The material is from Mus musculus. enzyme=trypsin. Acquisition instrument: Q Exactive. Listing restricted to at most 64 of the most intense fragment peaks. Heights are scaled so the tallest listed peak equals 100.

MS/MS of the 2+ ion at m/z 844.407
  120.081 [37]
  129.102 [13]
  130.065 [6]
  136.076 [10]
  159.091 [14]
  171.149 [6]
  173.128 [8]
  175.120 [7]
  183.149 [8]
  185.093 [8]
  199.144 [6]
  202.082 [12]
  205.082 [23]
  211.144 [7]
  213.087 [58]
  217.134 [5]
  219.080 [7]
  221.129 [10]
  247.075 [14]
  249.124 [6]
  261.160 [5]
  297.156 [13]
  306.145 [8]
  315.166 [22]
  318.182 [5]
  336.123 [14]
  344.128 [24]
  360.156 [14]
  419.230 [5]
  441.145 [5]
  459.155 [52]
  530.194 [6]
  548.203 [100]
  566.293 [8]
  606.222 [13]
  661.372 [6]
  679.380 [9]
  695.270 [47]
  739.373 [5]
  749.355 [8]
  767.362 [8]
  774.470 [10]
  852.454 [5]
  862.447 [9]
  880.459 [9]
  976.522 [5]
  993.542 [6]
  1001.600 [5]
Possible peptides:
* NSIFTGFLLFPDMDA (confident, 99%)
Modifications: none | Elemental formula: C79H114N16O23S | Monoisotopic mass: 1686.7963 Da | Intensity explained: 76% | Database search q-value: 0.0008
Peak labels: y5 = 548.203; PD internal = 213.087; PDMD internal = 459.155; y6 = 695.270; imm. F = 120.081; PDM internal = 344.128; y2 = 205.082; b3 = 315.166; DM internal = 247.075; y3 = 336.123; FPD internal = 360.156; b3-H2O = 297.156; b2 = 202.082; FT-CO internal = 221.129; b8-H2O = 862.447; b8 = 880.459; PD-CO internal = 185.093; FTG internal = 306.145; b7-H2O = 749.355; DM-CO internal = 219.080; FT internal = 249.124; y5-H2O = 530.194; b9 = 993.542; IF internal = 261.160; GFL internal = 318.182; IFTG internal = 419.230; b9-NH3 = 976.522